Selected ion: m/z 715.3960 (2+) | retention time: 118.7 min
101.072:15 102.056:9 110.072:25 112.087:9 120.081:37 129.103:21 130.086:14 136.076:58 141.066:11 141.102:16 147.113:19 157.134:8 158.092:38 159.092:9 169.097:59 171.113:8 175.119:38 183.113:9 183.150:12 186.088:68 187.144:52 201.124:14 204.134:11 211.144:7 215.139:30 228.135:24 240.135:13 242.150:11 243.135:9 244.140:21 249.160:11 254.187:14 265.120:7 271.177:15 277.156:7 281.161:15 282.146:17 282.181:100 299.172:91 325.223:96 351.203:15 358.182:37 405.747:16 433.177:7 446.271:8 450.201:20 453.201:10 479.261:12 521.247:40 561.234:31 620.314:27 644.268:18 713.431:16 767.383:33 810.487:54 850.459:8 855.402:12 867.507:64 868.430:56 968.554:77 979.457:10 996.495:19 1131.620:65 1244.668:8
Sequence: NALYTGPPGLSLAR (prob. 0.99)
Mods: none | Formula: C64H104N18O19 | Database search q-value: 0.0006 | Source protein: Neprilysin (nep-22, Q22763) | Location: 222-235 | Organism: Caenorhabditis elegans | Residues whose order the peaks leave open: N1-A2, P8-L10, S11-A13
Explained peaks: 112.087 [immonium R-NH3], 136.076 [immonium Y], 158.092 [a2], 175.119 [y1], 186.088 [b2], 271.177 [a3], 281.161 [b3-H2O], 282.146 [b3-NH3], 299.172 [b3], 405.747 [y8++], 446.271 [y4], 713.431 [y7], 810.487 [y8], 867.507 [y9], 968.554 [y10], 1131.620 [y11]

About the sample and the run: The study's record names Caenorhabditis elegans and Homo sapiens. Digestion of the proteins employed trypsin. For these measurements the instrument was Q Exactive HF and fragmentation was done by HCD.